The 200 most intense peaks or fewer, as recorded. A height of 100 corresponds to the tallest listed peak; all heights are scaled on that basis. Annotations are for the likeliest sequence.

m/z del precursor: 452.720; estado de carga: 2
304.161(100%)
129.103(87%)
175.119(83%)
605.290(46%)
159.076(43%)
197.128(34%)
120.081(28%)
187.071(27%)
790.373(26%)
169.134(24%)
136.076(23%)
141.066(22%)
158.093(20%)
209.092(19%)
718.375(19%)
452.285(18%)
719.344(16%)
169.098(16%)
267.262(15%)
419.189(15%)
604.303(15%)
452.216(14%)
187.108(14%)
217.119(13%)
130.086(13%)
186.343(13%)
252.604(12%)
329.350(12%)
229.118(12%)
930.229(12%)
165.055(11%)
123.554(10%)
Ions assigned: y1 at 175.119 | y2 at 304.161 | y3 at 419.189 | y5 at 605.290 | y6 at 718.375 | b2 at 187.071 | y1-NH3 at 158.093 | a2 at 159.076 | int(SV-H2O) at 169.098 | int(SV) at 187.108
Top hit: GELSVDER (firm)
Bonds covered: 5 of 7 | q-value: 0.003 | Precursor neutral mass: 903.425 Da

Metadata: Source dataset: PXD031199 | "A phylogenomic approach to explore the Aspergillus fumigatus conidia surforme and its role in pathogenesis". Experimental condition: material: conidial surface peptides (trypsin shaving); medium: potato dextrose agar. The protease used was trypsin. The instrument was Q Exactive HF.